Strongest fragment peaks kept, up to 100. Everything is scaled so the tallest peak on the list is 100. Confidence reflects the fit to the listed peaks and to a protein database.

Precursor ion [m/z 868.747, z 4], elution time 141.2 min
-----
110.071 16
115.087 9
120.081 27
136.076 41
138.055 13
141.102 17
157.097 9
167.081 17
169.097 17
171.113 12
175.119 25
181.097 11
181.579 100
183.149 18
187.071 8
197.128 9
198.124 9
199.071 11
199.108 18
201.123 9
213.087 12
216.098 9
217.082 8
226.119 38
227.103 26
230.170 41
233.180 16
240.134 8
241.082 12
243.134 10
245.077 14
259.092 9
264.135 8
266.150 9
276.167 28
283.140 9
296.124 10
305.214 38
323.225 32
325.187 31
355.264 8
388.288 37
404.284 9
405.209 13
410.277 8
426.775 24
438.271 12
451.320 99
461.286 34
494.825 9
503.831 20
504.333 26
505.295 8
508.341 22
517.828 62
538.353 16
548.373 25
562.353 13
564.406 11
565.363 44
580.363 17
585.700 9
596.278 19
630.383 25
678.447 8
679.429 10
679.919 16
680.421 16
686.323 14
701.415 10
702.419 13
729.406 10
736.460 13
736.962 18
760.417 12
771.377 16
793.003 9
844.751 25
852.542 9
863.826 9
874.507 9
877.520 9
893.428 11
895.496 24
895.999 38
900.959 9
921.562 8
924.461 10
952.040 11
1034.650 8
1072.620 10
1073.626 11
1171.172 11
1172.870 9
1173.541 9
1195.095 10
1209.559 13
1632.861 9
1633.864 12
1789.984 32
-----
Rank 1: [TMTpro]-K[TMTpro]DS[Phospho]IPQVLLPEEEK[TMTpro]LIIEETR
Estimated confidence: near certain
Runners-up: n/a
PTMs: a TMTpro tag on the N-terminus, a TMTpro tag on K1, phosphorylation on S3 and a TMTpro tag on K14 | Molecular formula: C134[13C]21H263N30[15N]6O49P | Calculated monoisotopic mass: 3470.9459 Da | Bond coverage: 7 of 20 | Protein: Rho guanine nucleotide exchange factor 6 (ARHGEF6, Q15052) | Measured neutral mass: 3470.959 Da
What each peak is: 175.12 [y1], 276.17 [y2], 305.21 [intact tag], 405.21 [y3], 426.78 [b2^2+], 461.29 [b3-H3PO4^2+], 517.83 [b4-H3PO4^2+], 630.38 [b6-H3PO4^2+], 679.92 [b7-H3PO4^2+], 680.42 [b7-H3PO4^2+ isotope], 736.46 [b8-H3PO4^2+], 736.96 [b8-H3PO4^2+ isotope], 760.42 [y6], 793.00 [b9-H3PO4^2+], 852.54 [b2], 895.50 [y12^2+], 896.00 [y12^2+ isotope], 921.56 [b3-H3PO4], 952.04 [y13^2+], 1034.65 [b4-H3PO4], 1789.98 [y12]

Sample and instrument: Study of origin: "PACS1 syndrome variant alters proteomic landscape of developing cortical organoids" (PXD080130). The sample analysed here came from Homo sapiens. The proteins were cleaved with trypsin. Peptides were fragmented with HCD and the spectra were recorded on Orbitrap Fusion Lumos.